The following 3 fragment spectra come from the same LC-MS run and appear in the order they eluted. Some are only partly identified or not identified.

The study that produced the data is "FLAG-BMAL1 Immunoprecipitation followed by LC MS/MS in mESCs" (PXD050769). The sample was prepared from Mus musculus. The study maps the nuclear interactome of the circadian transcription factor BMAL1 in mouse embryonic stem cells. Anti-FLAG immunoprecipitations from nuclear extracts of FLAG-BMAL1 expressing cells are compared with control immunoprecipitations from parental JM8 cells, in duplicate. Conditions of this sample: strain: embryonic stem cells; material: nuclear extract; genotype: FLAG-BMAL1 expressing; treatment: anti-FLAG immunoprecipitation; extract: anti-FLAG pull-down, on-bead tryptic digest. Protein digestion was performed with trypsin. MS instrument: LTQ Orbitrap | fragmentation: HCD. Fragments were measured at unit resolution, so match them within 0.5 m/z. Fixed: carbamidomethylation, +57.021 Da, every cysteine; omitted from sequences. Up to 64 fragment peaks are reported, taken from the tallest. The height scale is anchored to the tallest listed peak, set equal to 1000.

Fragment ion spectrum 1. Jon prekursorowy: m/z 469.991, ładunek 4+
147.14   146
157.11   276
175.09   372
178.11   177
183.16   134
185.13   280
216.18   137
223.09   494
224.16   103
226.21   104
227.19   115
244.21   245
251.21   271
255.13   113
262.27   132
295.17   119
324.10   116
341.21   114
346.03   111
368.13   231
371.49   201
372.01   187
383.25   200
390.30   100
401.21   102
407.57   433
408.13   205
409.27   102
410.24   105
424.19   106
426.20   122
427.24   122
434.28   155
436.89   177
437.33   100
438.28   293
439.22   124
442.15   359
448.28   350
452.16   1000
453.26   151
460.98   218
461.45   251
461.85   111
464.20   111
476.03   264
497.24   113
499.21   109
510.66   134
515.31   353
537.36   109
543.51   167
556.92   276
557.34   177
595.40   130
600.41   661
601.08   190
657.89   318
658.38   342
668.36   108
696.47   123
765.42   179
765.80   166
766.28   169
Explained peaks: 175.09 (y1 +R), 515.31 (y4 +PSR), 600.41 (y10^2+), 657.89 (y11^2+ +N(+0.98)), 251.21 (b2 +YS), 223.09 (a2), 556.92 (b10^2+ or y9^2+)
Proposed sequence: YSPSQN(+0.98)SPIHHIPSRR
Estimated probability: 0.90
PTMs: deamidation on N6
Theoretical neutral mass: 1875.9340 Da
Bond coverage: 5 of 15

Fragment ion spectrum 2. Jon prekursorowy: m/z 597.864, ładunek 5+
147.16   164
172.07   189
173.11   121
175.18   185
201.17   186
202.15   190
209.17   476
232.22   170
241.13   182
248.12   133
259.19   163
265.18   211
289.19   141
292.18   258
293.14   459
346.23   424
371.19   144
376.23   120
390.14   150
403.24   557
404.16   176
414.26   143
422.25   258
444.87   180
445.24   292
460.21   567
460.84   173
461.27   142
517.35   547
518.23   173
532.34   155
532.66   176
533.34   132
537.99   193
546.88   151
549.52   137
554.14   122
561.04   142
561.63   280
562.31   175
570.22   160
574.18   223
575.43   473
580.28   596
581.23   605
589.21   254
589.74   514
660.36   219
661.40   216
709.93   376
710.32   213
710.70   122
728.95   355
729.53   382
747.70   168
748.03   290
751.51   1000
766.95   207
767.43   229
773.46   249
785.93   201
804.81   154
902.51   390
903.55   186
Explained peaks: 175.18 (y1 +R), 232.22 (y2 +G), 289.19 (y3 +G), 346.23 (y4 +G), 403.24 (y5 +G), 202.15 (y5^2+), 460.21 (y6 +G), 517.35 (y7 +G), 259.19 (y7^2+), 574.18 (y8 +G), 209.17 (b2 +AH), 390.14 (b3 +T(+79.97)), 575.43 (b10^2+), 709.93 (b22^3+), 728.95 (b23^3+ +G), 292.18 (b3-H3PO4), 570.22 (b5-H2O), 460.84 (b9-H3PO4^2+), 404.16 (y5 isotope), 518.23 (y7 isotope)
Proposed sequence: AHT(+79.97)PTPGIYMGRPTHSGGGGGGGGGGGGGGGGGGR
Estimated probability: 0.90
Runners-up: AHTPT(+79.97)PGIYMGRPTHSGGGGGGGGGGGGGGGGGGR - 0.05
PTMs: phosphorylation on T3
Theoretical neutral mass: 2984.2846 Da
Bond coverage: 13 of 34

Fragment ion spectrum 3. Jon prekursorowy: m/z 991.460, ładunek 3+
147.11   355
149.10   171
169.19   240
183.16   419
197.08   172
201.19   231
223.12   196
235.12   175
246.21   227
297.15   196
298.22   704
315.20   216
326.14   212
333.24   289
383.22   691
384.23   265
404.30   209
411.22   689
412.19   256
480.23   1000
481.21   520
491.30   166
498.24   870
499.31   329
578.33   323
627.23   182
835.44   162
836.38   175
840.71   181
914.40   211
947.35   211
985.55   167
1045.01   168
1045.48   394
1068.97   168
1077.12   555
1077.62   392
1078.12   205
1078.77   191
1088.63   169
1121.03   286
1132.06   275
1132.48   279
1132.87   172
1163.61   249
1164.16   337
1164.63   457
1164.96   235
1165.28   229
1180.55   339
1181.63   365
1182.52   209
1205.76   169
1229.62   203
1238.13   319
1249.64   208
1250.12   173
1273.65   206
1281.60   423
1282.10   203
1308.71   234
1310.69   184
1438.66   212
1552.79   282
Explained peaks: 147.11 (y1 +K), 246.21 (y2 +V), 333.24 (y3 +S), 404.30 (y4 +A), 491.30 (y5 +S), 578.33 (y6 +S), 835.44 (y8 +EQ), 1180.55 (y11 +SEE), 1308.71 (y12 +K), 480.23 (y13^3+ +E), 1552.79 (y14 +N(+0.98)), 1068.97 (y19^2+), 1229.62 (y22^2+ +FSS), 836.38 (b8), 947.35 (y9-NH3), 1163.61 (y11-NH3), 297.15 (b3-H2O), 411.22 (b4-NH3), 498.24 (b5-NH3), 315.20 (b3 or y3-H2O), 985.55 (prec-H2O^3+), 412.19 (b4-NH3 isotope), 499.31 (b5-NH3 isotope)
Proposed sequence: QADLSFSSPVEMKN(+0.98)EKSEEEQSSASVK
Estimated probability: 0.75
Runners-up: QADLSFSSPVEMKNEKSEEEQ(+0.98)SSASVK - 0.05